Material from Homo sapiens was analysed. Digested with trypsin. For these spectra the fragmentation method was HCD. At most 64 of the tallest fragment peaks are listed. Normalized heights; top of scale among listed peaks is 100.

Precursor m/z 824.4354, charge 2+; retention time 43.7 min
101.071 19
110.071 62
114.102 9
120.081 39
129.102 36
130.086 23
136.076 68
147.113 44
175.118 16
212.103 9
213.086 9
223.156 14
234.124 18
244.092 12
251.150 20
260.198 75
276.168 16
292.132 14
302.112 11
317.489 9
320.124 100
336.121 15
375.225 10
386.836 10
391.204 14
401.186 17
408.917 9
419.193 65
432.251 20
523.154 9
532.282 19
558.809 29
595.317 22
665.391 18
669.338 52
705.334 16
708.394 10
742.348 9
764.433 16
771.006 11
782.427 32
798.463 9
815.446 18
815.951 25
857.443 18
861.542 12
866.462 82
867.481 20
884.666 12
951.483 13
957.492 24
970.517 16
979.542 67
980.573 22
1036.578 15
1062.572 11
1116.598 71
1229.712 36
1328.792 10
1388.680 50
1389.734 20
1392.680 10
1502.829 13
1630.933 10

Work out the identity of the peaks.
[(110.071, "imm(H)"), (129.102, "y1-H2O+"), (130.086, "y1-NH3+"), (136.076, "imm(Y)"), (147.113, "y1+"), (223.156, "internal-LH-CO"), (251.150, "internal-LH"), (260.198, "y2+"), (292.132, "a3+"), (302.112, "b3-H2O+"), (320.124, "b3+"), (336.121, "internal-YGD"), (375.225, "y3+"), (401.186, "b4-H2O+"), (419.193, "b4+"), (432.251, "y4+"), (532.282, "b5+"), (558.809, "y10++"), (595.317, "y5+"), (669.338, "b6+"), (708.394, "y6+"), (782.427, "b7+"), (815.446, "precursor-H2O++"), (815.951, "precursor-H2O++ isotope"), (866.462, "y8+"), (979.542, "y9+"), (1116.598, "y10+"), (1229.712, "y11+"), (1388.680, "b13+")]

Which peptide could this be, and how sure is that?
(+42.01)-GGYVLHIGTIYGDLK, fairly confident